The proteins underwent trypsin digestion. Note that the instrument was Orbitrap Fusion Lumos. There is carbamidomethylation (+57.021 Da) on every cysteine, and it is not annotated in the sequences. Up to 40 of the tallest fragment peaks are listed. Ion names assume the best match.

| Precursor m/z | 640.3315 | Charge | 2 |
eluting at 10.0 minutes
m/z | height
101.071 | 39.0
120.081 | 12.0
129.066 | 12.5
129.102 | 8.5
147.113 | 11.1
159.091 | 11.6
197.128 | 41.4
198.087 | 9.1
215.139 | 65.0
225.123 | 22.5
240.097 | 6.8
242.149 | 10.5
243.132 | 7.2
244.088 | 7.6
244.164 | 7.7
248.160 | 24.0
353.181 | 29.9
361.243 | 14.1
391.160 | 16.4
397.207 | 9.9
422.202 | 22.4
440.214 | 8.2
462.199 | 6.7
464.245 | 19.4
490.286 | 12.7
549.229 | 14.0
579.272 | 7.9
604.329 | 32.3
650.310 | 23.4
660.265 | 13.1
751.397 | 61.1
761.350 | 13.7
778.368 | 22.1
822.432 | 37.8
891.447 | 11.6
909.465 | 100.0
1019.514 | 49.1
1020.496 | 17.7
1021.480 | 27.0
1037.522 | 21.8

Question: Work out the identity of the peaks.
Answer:
101.071	immonium Q
120.081	immonium F
129.102	y1-H2O
147.113	y1
215.139	a2
225.123	b2-H2O
242.149	int(LQ)
243.132	b2
248.160	y2
353.181	b3-H2O
361.243	y3
391.160	int(FNE)
440.214	b4-H2O
462.199	int(AFNE)
490.286	y4
604.329	y5
751.397	y6
822.432	y7
891.447	y8-H2O
909.465	y8
1019.514	y9-H2O
1020.496	y9-NH3
1037.522	y9

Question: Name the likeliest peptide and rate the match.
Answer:
#1 ELQSAFNEITK 99%

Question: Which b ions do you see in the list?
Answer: b2.